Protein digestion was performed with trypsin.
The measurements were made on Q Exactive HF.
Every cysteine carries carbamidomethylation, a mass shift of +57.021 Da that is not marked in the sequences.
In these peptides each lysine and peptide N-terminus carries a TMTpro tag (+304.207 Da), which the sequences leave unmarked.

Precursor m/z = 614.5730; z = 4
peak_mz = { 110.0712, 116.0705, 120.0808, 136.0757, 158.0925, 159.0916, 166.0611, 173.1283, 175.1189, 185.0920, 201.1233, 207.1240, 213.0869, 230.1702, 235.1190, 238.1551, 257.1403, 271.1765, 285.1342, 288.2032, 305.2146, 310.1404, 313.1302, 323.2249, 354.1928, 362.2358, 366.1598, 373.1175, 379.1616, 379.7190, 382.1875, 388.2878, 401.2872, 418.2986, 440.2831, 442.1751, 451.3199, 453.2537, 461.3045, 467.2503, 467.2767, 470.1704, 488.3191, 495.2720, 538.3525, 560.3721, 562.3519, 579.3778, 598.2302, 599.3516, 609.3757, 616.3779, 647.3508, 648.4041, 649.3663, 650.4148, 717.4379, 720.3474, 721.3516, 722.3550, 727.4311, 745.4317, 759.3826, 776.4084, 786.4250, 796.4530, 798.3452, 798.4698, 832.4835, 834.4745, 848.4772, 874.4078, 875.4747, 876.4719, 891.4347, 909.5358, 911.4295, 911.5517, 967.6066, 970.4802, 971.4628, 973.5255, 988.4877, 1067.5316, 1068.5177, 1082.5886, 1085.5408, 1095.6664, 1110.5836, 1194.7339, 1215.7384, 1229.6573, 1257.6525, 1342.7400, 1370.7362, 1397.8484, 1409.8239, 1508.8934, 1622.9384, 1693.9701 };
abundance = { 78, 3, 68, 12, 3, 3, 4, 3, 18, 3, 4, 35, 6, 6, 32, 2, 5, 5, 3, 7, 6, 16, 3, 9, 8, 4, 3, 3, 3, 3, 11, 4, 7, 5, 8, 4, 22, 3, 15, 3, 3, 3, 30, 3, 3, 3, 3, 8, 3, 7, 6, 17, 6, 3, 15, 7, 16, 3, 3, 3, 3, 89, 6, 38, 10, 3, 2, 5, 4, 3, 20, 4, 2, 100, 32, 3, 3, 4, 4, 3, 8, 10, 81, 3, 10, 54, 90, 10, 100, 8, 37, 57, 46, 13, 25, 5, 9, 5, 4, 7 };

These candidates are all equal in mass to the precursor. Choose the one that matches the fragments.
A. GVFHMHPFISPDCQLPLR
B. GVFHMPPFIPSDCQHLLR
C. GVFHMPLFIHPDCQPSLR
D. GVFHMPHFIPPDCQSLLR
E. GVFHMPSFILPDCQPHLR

D
Matched b and y ion counts: 11 for A, 9 for B, 8 for C, 17 for D and 7 for E.

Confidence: 99%
Annotated peaks: 175.1189 is y1, 288.2032 is y2, 401.2872 is y3, 488.3191 is y4, 616.3779 is y5, 776.4084 is y6, 891.4347 is y7, 988.4877 is y8, 1085.5408 is y9, 362.2358 is b1, 461.3045 is b2, 745.4317 is b4, 876.4719 is b5, 973.5255 is b6, 1110.5836 is b7, 1257.6525 is b8, 1370.7362 is b9, 158.0925 is y1-NH3, 271.1765 is y2-NH3, 599.3516 is y5-NH3, 759.3826 is y6-NH3, 874.4078 is y7-NH3, 970.4802 is y8-H2O, 971.4628 is y8-NH3, 1067.5316 is y9-H2O, 1068.5177 is y9-NH3, 717.4379 is a4, 848.4772 is a5, 1082.5886 is a7, 1229.6573 is a8, 1342.7400 is a9, 173.1283 is int SL-CO, 185.0920 is int PD-CO, 201.1233 is int SL, 207.1240 is int PH-CO, 213.0869 is int PD, 235.1190 is int PH, 257.1403 is int FH-CO, 285.1342 is int FH, 310.1404 is int PPD, 366.1598 is int HMP, 373.1175 is int PDC, 382.1875 is int PHF, 470.1704 is int PPDC, 495.2720 is int PHFI, 598.2302 is int PPDCQ, 110.0712 is immonium H, 120.0808 is immonium F, 305.2146 is cleaved tag
Likely also present: MVNHFIAEFK, charge 3, m/z 615.35; its peaks: 451.3199 is y1, 649.3663 is b3, 727.4311 is y3, 786.4250 is b4, 798.4698 is y4, 911.5517 is y5